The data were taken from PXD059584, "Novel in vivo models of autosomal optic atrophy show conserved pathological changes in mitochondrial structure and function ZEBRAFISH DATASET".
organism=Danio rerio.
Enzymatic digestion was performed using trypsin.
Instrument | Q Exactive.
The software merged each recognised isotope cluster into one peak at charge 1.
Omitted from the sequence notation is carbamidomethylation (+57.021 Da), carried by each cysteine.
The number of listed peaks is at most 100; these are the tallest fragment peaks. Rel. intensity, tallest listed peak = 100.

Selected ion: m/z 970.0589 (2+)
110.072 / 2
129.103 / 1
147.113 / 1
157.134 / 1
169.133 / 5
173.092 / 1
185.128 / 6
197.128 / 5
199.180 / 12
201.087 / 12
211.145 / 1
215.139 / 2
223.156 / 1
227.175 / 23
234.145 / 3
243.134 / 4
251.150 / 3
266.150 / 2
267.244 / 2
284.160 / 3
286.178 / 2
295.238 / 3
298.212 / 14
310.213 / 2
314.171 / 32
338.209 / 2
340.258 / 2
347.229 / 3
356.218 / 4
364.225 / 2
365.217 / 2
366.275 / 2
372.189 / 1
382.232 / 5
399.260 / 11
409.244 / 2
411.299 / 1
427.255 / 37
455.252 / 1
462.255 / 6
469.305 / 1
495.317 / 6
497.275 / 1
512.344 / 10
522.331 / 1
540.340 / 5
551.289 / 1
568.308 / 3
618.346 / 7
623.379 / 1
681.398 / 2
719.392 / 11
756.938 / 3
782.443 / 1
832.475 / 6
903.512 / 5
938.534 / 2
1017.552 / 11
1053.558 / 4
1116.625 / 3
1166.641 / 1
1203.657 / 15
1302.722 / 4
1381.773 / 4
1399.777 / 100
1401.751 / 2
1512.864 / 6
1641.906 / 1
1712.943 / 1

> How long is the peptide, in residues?
The peptide is 19 residues long.

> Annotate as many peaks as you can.
m/z 147.113: y1 +K
m/z 234.145: y2 +S
m/z 347.229: y3 +L
m/z 462.255: y4 +D
m/z 618.346: y6 +GV
m/z 719.392: y7 +T
m/z 832.475: y8 +L
m/z 903.512: y9 +A
m/z 1017.552: y10 +N
m/z 1116.625: y11 +V
m/z 1203.657: y12 +S
m/z 1302.722: y13 +V
m/z 1399.777: y14 +P
m/z 1512.864: y15 +L
m/z 756.938: y15(2+)
m/z 1641.906: y16 +E
m/z 1712.943: y17 +A
m/z 227.175: b2 +LL
m/z 298.212: b3 +A
m/z 427.255: b4 +E
m/z 540.340: b5 +L
m/z 129.103: y1-H2O
m/z 1381.773: y14-H2O
m/z 409.244: b4-H2O
m/z 522.331: b5-H2O
m/z 199.180: a2
m/z 399.260: a4
m/z 512.344: a5
m/z 157.134: LA-CO internal
m/z 169.133: PV-CO internal
m/z 173.092: AE-CO internal
m/z 185.128: LA internal
m/z 197.128: PV internal
m/z 201.087: AE internal
m/z 211.145: LP internal
m/z 215.139: LT internal
m/z 243.134: EL internal
m/z 266.150: PVS-H2O internal
m/z 284.160: PVS internal
m/z 286.178: VSV internal
m/z 310.213: LPV internal
m/z 314.171: LAE internal
m/z 372.189: SVNA internal
m/z 497.275: PVSVN internal
m/z 568.308: PVSVNA internal

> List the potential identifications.
LLAELPVSVNALTGVDLSK
Confidence: 99%
Lower-ranked matches: none close

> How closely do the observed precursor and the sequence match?
Theoretical m/z = 970.0591, thus error = -0.3 ppm.

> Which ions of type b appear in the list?
b2, b3, b4 and b5.